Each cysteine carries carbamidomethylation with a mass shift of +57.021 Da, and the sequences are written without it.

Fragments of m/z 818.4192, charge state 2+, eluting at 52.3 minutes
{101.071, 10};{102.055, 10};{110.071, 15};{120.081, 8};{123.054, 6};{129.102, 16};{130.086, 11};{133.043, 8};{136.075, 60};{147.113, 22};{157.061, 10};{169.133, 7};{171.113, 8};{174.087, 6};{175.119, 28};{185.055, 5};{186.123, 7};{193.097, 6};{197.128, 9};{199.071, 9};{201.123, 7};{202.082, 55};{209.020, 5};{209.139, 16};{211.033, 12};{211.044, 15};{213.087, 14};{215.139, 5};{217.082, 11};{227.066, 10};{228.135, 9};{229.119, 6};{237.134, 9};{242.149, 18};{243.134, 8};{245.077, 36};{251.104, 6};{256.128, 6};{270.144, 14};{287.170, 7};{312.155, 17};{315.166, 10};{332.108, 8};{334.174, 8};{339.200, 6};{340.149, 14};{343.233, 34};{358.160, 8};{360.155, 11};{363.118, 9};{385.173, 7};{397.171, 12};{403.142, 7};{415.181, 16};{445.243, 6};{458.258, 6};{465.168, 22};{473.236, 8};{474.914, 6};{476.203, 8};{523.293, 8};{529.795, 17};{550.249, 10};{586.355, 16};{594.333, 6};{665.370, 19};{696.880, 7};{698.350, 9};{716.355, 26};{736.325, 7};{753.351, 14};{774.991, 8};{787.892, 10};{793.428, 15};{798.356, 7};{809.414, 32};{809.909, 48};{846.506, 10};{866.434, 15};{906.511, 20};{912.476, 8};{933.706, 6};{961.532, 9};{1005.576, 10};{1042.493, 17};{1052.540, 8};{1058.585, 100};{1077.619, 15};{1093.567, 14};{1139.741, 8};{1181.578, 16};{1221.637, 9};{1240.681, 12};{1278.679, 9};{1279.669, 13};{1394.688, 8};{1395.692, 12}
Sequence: EDIGYPDFIKDPVK
Confidence: 99%
Intensity explained: 45% | Backbone bonds with an ion: 10 of 13 | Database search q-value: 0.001 | Source protein: Neprilysin-like (LOC116290885, A0A6P8HBR9) | Measured neutral mass: 1634.824 Da | Stretches of unproven order: E1-D2, F8-I9, P12-V13
Identified fragments:
102.055,a1
120.081,imm(F)
129.102,y1-H2O
130.086,y1-NH3
136.075,imm(Y)
147.113,y1
217.082,a2
227.066,b2-H2O
245.077,b2
312.155,int DPV
334.174,int IGY
340.149,b3-H2O
343.233,y3
358.160,b3
360.155,int PDF
397.171,b4-H2O
415.181,b4
458.258,y4
473.236,int PDFI
529.795,y9 2+
586.355,y5
716.355,int PDFIKD
809.414,precursor-H2O 2+
809.909,precursor-NH3 2+
846.506,y7
961.532,y8
1058.585,y9
1221.637,y10
1278.679,y11

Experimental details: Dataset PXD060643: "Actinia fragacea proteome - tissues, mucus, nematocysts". Taxon: Actinia fragacea. Sample conditions: extract: SDT buffer protein extract, trypsin digest. Enzymatic digestion was performed using trypsin. Acquired on Q Exactive HF.